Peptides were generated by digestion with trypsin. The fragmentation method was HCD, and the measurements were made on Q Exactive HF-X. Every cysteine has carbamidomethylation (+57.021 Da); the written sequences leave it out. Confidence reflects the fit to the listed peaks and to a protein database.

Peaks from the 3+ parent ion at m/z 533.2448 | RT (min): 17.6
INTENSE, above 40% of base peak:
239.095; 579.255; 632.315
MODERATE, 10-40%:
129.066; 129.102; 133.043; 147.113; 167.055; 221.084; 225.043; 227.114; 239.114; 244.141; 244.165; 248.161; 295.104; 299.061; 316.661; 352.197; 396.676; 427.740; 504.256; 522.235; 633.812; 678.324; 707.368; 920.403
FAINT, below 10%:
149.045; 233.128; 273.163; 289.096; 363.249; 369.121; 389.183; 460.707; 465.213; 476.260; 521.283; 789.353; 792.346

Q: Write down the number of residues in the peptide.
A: It contains 14 residues.

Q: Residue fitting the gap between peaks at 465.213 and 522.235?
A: The spacing of 57.022 matches glycine (G), whose residue mass is 57.021.

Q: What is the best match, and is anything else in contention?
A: SRPYQCQVGGGCTK
Assignment confidence: very strong, 99%
Runners-up: none

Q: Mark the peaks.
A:
  147.113 y1
  248.161 y2
  465.213 y4
  522.235 y5
  579.255 y6
  678.324 y7
  244.141 b2
  504.256 b4
  632.315 b5
  316.661 b5^2
  792.346 b6
  396.676 b6^2
  920.403 b7
  460.707 b7^2
  129.102 y1-H2O
  789.353 y8-NH3
  227.114 b2-NH3
  476.260 a4
  289.096 int QC
  389.183 int PYQ
  133.043 Imm-C(cam)

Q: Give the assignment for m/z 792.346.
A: Identity of m/z 792.346: b6 - the first 6 residues (SRPYQC), charge 1+.

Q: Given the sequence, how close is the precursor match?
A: m/z calculated: 533.2452. Resulting error: -0.7 ppm.